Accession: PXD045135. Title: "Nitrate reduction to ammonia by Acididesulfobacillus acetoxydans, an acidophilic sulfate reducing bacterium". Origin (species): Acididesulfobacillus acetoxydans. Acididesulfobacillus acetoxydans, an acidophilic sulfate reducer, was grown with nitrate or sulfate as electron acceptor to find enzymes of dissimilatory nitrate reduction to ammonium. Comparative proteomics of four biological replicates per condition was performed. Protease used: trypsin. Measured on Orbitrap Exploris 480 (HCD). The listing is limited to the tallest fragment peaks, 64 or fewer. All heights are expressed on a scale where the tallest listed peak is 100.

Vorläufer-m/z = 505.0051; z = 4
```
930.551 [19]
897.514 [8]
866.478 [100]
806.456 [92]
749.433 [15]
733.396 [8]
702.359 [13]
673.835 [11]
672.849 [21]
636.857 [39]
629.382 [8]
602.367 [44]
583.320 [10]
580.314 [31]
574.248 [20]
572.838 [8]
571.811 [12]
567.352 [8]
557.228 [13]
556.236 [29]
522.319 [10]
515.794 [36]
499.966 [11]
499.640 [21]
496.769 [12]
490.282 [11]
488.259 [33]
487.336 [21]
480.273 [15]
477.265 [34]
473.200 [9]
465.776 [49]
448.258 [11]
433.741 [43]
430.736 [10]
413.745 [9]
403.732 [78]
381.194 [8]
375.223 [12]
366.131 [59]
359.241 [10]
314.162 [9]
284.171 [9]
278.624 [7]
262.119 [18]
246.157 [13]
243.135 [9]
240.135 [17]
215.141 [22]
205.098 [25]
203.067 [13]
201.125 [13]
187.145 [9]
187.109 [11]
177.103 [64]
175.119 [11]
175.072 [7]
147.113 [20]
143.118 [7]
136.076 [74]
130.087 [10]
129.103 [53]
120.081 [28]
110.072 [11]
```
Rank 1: VSDGNTVSDYLPEEVKHK (near certain)
Modified residues: none; Molecular formula: C87H137N23O32; Theoretical neutral mass: 2015.9800 Da; Mass error: +5.6 ppm; Bonds covered: 9 of 17; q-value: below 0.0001; Source protein: Elongation factor G (DEACI_2069, A0A8S0VWZ4); Precursor neutral mass: 2015.991 Da
Ions assigned: 110.072 H immonium, 129.103 y1-H2O, 130.087 y1-NH3, 136.076 Y immonium, 147.113 y1, 187.109 b2, 284.171 y2, 366.131 internal SDY, 433.741 y7++, 473.200 b5, 490.282 y8++, 556.236 b6-H2O, 557.228 b6-NH3, 571.811 y9++, 574.248 b6, 672.849 y11++, 866.478 y7
Likely interfering peptide: GFGFDKIAR, charge 2, m/z 505.78; its peaks: 175.119 y1, 205.098 b2, 246.157 y2, 262.119 b3, 359.241 y3, 487.336 y4, 602.367 y5, 749.433 y6, 806.456 y7